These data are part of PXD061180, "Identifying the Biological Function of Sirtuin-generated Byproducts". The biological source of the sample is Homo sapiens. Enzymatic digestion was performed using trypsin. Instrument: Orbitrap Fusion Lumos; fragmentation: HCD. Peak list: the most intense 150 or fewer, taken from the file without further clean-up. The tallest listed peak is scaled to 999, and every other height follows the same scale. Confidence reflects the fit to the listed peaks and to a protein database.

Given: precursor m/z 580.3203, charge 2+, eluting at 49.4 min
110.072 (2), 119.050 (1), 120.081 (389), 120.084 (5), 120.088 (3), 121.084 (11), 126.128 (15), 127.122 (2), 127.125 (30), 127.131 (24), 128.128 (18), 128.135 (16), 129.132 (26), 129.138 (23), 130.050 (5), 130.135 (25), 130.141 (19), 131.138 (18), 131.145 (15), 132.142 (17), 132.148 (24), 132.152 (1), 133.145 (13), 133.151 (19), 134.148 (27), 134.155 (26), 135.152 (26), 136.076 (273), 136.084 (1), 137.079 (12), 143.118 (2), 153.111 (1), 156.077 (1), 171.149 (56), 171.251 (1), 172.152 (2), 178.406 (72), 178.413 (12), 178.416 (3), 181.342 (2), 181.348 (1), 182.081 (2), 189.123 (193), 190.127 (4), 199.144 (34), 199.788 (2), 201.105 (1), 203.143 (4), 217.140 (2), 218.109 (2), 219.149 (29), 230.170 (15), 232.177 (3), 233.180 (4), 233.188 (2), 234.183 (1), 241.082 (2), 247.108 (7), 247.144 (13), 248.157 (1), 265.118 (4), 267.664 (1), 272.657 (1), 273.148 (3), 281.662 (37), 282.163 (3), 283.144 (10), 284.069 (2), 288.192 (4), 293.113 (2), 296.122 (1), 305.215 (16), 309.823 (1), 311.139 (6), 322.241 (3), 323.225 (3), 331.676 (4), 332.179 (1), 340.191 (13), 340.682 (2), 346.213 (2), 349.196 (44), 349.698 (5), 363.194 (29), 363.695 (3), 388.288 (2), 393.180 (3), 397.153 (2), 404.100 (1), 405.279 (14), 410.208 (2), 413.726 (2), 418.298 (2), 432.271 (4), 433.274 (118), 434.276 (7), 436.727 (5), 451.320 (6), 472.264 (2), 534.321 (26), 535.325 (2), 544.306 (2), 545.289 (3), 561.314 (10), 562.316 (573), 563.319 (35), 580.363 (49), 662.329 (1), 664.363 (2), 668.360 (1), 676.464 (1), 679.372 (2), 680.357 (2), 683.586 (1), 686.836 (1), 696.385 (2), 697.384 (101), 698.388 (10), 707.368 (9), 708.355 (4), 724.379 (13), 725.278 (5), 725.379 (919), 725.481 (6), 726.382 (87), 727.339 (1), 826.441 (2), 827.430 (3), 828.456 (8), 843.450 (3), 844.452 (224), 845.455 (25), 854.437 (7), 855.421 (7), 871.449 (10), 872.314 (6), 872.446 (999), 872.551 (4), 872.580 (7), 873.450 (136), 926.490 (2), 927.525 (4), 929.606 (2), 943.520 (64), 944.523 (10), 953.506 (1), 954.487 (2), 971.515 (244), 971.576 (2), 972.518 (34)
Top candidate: [TMTpro]-QEYFVVA
Match confidence: very likely
Could also be: none in contention
Modified residues: a TMTpro tag on the N-terminus
Precursor mass error: +1.3 ppm
Share of listed intensity explained: 91%
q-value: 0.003
Observed mass: 1158.626 Da
Cleavage: one end was not made by the enzyme
What each peak is:
ion	m/z
immonium F	120.08
immonium F isotope	121.08
reporter	126.13
reporter	127.12
reporter	127.13
reporter	127.13
reporter	128.13
reporter	128.14
reporter	129.13
reporter	129.14
reporter	130.14
reporter	130.14
reporter	131.14
reporter	131.15
reporter	132.14
reporter	132.15
reporter	132.15
reporter	133.15
reporter	133.15
reporter	134.15
reporter	134.16
reporter	135.15
immonium Y	136.08
immonium Y isotope	137.08
internal VV-28	171.15
internal VV-28 isotope	172.15
y2	189.12
y2 isotope	190.13
internal VV	199.14
internal FV-28	219.15
internal FV	247.14
internal EY-28	265.12
internal YF-28	283.14
y3	288.19
internal EY	293.11
intact tag	305.22
internal YF	311.14
internal FVV	346.21
a1	405.28
internal YFV	410.21
b1	433.27
b1 isotope	434.28
a2	534.32
a2 isotope	535.33
b2-18	544.31
b2-17	545.29
b2	562.32
b2 isotope	563.32
a3	697.38
a3 isotope	698.39
b3-18	707.37
b3-17	708.36
b3	725.38
b3 isotope	726.38
a4	844.45
a4 isotope	845.46
b4-18	854.44
b4-17	855.42
b4	872.45
b4 isotope	873.45
a5	943.52
a5 isotope	944.52
b5-18	953.51
b5-17	954.49
b5	971.52
b5 isotope	972.52